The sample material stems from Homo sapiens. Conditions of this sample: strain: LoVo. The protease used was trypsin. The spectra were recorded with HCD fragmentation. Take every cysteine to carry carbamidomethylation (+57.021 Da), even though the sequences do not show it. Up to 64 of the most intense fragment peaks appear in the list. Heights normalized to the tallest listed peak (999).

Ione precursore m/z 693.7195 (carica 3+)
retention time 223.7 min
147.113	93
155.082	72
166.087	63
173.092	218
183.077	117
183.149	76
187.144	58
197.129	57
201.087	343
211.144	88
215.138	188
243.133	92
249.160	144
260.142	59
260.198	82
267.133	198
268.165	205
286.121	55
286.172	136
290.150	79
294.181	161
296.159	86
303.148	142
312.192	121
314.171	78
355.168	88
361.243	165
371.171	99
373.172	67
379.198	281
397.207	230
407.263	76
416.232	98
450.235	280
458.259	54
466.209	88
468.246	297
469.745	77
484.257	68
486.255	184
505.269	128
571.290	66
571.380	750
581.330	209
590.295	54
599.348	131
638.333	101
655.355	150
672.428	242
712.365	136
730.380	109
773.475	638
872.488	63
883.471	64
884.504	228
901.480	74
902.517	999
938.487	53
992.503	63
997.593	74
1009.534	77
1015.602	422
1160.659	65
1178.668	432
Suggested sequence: EAITAIMK(+43.01)YIETTPLTIK
Confidence: 99%
Alternatives: -
Chemical formula: C94H159N21O29S
Protein: Zinc finger protein 638 (ZNF638, Q14966)
Location: 723-740
Species: Homo sapiens
Measured neutral mass: 2078.137 Da
Matched peaks: [(902.517, "y8"), (571.380, "y5"), (773.475, "y7"), (1178.668, "y10"), (1015.602, "y9"), (201.087, "b2"), (468.246, "b5-H2O"), (672.428, "y6"), (397.207, "b4-H2O"), (884.504, "y8-H2O"), (173.092, "a2"), (581.330, "b6-H2O"), (215.138, "internal IT"), (486.255, "b5"), (361.243, "y3"), (294.181, "internal TPL-H2O"), (303.148, "internal MK(+43.01)"), (712.365, "b7-H2O"), (312.192, "internal TPL"), (183.077, "b2-H2O"), (730.380, "b7"), (416.232, "internal IMK(+43.01)"), (147.113, "y1"), (243.133, "internal IE"), (211.144, "internal PL"), (466.209, "internal MK(+43.01)Y"), (296.159, "b3-H2O"), (260.198, "y2"), (314.171, "b3"), (183.149, "internal PL-CO"), (901.480, "b8"), (997.593, "y9-H2O"), (1160.659, "y10-H2O"), (883.471, "b8-H2O"), (187.144, "internal IT-CO"), (197.129, "internal IT-H2O"), (458.259, "a5")]